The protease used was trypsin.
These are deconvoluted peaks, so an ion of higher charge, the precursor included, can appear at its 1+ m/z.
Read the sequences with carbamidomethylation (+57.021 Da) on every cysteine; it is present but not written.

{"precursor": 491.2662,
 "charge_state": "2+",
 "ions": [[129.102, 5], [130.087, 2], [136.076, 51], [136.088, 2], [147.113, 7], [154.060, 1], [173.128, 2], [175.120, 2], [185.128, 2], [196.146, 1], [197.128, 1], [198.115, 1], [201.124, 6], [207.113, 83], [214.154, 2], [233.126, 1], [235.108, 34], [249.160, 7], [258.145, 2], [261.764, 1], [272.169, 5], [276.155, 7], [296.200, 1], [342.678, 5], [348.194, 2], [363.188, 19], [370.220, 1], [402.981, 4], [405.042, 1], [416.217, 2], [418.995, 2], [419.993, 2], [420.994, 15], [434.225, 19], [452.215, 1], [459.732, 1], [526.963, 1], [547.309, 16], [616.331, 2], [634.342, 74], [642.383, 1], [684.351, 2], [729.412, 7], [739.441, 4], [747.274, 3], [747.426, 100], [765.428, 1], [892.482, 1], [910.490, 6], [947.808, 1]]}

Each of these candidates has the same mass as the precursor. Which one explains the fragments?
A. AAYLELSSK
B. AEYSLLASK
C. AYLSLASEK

Answer: C, AYLSLASEK.

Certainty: high
Annotation:
  129.102 y1-H2O
  130.087 y1-NH3
  136.076 immonium Y
  147.113 y1
  173.128 internal-LS-CO
  185.128 internal-LA
  201.124 internal-LS
  207.113 a2
  235.108 b2
  258.145 y2-H2O
  276.155 y2
  348.194 b3
  363.188 y3
  416.217 y4-H2O
  434.225 y4
  547.309 y5
  616.331 y6-H2O
  634.342 y6
  729.412 y7-H2O
  747.426 y7
  892.482 y8-H2O
  910.490 y8